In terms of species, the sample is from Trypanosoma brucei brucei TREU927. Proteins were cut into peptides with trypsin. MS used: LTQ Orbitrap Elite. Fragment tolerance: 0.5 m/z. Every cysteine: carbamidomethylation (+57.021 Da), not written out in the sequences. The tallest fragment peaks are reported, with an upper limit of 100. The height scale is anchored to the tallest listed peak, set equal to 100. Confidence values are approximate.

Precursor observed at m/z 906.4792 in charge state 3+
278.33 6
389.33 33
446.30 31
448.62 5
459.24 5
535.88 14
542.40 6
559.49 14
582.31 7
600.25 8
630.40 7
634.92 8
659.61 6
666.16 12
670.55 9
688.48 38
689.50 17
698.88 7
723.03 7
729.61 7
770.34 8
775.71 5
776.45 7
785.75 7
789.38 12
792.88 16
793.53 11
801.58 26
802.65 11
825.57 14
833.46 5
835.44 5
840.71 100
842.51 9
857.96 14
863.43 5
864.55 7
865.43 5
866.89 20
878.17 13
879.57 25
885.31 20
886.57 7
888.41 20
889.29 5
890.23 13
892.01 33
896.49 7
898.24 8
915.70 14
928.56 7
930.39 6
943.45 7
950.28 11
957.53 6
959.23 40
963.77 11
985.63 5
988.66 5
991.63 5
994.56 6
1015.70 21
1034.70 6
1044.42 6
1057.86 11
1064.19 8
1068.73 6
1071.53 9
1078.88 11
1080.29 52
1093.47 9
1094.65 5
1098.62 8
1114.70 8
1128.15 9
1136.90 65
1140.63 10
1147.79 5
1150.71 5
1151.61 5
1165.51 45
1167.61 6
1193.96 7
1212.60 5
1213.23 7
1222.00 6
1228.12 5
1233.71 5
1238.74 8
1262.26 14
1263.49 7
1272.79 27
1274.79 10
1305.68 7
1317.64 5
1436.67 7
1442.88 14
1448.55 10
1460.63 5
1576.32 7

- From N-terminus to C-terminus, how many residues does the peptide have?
  Peptide length = 24 residues.

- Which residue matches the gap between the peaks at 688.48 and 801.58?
  Gap 113.10: leucine or isoleucine (L/I), residue mass 113.08.

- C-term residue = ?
  The residue is arginine (R).

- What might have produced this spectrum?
  M[Oxidation]LDASTRPSLELICEALLELGITR (confidence 0.98)

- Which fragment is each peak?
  [(389.33, "y(3)"), (446.30, "y(4)"), (559.49, "y(5)"), (688.48, "y(6)"), (801.58, "y(7)"), (985.63, "y(9)"), (1114.70, "y(10)"), (1274.79, "y(11)"), (915.70, "y(16)++"), (888.41, "b(8)"), (666.16, "b(12)++"), (866.89, "b(15)++"), (959.23, "b(17)++"), (1015.70, "b(18)++"), (1080.29, "b(19)++"), (1136.90, "b(20)++"), (1165.51, "b(21)++"), (542.40, "y(5)-NH3"), (670.55, "y(6)-H2O"), (957.53, "b(9)-H2O"), (793.53, "b(14)-H2O++"), (950.28, "b(17)-H2O++"), (857.96, "b(15)-H2O++ or y(23)+++"), (689.50, "y(6) isotope"), (889.29, "b(8) isotope")]

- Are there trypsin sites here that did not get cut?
  It has none.